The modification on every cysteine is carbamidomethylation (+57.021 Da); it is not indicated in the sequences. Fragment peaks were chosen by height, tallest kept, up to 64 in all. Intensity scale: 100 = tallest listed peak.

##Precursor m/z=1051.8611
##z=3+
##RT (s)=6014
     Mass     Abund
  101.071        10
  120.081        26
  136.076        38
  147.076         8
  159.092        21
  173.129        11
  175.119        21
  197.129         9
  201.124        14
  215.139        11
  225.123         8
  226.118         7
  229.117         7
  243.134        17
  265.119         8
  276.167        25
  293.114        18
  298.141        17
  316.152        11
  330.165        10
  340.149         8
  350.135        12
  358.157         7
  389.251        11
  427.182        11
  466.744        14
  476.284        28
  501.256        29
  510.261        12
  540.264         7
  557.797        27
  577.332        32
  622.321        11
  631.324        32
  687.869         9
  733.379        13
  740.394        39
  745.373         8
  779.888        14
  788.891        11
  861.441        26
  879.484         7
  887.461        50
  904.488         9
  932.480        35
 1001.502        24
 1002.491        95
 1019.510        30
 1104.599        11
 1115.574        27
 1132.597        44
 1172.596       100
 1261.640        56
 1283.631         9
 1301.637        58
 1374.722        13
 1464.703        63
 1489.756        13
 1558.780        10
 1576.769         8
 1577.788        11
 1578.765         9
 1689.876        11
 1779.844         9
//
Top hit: RTLSSSTQASIEIDSLYEGIDFYTSITR [99%]
Bonds covered: 21 of 27 | Observed mass: 3152.561 Da | Stretches of unproven order: R1-T7
Labelled peaks:
imm. Q: 101.071
imm. F: 120.081
imm. Y: 136.076
int. LS-CO: 173.129
y1: 175.119
int. TL-H2O: 197.129
int. LS: 201.124
int. TL: 215.139
int. IE-H2O: 225.123
int. ID: 229.117
int. IE: 243.134
int. YT: 265.119
y2: 276.167
int. YE: 293.114
int. IDS-H2O: 298.141
int. IDS: 316.152
int. SIE: 330.165
int. YEG: 350.135
y3: 389.251
b9^2: 466.744
y4: 476.284
b10-H2O^2: 501.256
b10^2: 510.261
b11-H2O^2: 557.797
y5: 577.332
b12-H2O^2: 622.321
b12^2: 631.324
b13^2: 687.869
b7: 733.379
y6: 740.394
b14^2: 745.373
b15-H2O^2: 779.888
b15^2: 788.891
b8: 861.441
y7: 887.461
a9: 904.488
b9: 932.480
b10-H2O: 1001.502
y8: 1002.491
b10: 1019.510
a11: 1104.599
y9: 1115.574
b11: 1132.597
y10: 1172.596
b12: 1261.640
y11-H2O: 1283.631
y11: 1301.637
b13: 1374.722
y12: 1464.703
b14: 1489.756
b15-H2O: 1558.780
b15: 1576.769
y13: 1577.788
b16: 1689.876
y15: 1779.844

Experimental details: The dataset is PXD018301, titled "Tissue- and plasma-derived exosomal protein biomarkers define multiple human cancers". The study covers Homo sapiens and Mus musculus. Sample conditions: strain: AsPC-1 (pancreatic cancer cell line); material: exosomes from cell culture supernatant; extract: sequential ultracentrifugation, tryptic digest. Cleaved with trypsin. Ion dissociation was performed by HCD.